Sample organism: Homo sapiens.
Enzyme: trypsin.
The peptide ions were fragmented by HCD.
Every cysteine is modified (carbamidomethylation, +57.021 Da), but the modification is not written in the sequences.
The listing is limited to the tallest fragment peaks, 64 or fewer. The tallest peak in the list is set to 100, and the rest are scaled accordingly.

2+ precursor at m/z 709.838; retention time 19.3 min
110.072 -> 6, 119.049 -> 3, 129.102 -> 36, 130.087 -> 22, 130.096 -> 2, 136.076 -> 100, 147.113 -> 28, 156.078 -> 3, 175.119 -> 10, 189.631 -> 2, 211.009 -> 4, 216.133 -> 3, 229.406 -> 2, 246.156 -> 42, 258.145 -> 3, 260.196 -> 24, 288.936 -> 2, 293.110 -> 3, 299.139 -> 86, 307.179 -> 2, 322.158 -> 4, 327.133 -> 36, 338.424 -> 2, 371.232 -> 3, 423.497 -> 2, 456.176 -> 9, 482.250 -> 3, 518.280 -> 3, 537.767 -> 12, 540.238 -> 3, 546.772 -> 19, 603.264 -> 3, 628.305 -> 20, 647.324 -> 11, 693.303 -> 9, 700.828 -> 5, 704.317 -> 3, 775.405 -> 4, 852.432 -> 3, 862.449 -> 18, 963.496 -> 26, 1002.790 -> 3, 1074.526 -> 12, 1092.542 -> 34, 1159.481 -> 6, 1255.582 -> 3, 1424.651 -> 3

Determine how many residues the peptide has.
11 residues long.

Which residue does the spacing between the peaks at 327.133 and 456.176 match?
gap=129.043; residue=glutamate (E); residue mass=129.043

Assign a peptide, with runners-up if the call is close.
YYETSKEEELK
Conf.: 99%

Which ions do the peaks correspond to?
147.113 -> y1, 260.196 -> y2, 518.280 -> y4, 647.324 -> y5, 862.449 -> y7, 963.496 -> y8, 482.250 -> y8++, 1092.542 -> y9, 546.772 -> y9++, 628.305 -> y10++, 327.133 -> b2, 456.176 -> b3, 1159.481 -> b9, 129.102 -> y1-H2O, 130.087 -> y1-NH3, 371.232 -> y3-H2O, 1074.526 -> y9-H2O, 537.767 -> y9-H2O++, 299.139 -> a2, 700.828 -> prec-H2O++, 216.133 -> internal SK, 258.145 -> internal KE, 293.110 -> internal YE, 136.076 -> imm. Y

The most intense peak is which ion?
It is imm. Y at m/z 136.076: the immonium ion of tyrosine.